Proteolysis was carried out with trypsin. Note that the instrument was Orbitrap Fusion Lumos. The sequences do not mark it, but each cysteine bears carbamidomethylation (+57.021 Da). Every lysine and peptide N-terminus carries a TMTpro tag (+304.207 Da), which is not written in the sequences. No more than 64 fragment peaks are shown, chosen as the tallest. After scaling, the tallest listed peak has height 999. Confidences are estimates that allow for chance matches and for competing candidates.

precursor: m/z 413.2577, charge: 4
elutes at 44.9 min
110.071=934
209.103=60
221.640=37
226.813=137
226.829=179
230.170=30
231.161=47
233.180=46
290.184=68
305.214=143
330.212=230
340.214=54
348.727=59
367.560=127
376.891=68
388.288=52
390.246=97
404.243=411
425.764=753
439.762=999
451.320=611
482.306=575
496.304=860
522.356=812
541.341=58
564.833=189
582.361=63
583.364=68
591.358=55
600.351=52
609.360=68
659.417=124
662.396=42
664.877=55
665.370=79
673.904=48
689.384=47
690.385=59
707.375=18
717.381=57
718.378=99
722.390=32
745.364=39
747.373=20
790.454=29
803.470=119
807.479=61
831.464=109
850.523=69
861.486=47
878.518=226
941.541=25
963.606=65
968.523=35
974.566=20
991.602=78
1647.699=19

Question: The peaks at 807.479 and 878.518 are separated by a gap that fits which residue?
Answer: The residue matching the gap of 71.039 is alanine (A), residue mass 71.037.

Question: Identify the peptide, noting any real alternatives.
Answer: RFAQAIHAK (confident, 99%)

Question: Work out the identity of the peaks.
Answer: 110.07 is imm H, 209.10 is int HA, 231.16 is b_1++, 305.21 is tag ion, 330.21 is y_3++, 340.21 is b_3++, 376.89 is b_7+++, 404.24 is b_4++, 439.76 is b_5++, 451.32 is y_1, 496.30 is b_6++, 522.36 is y_2, 564.83 is b_7++, 591.36 is b_2-NH3, 600.35 is b_8++, 659.42 is y_3, 662.40 is b_3-NH3, 790.45 is b_4-NH3, 807.48 is b_4, 850.52 is a_5, 861.49 is b_5-NH3, 878.52 is b_5, 963.61 is a_6, 974.57 is b_6-NH3, 991.60 is b_6

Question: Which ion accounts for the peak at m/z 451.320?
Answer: You are looking at y_1 at m/z 451.320, which corresponds to the last residue (K), charge 1+.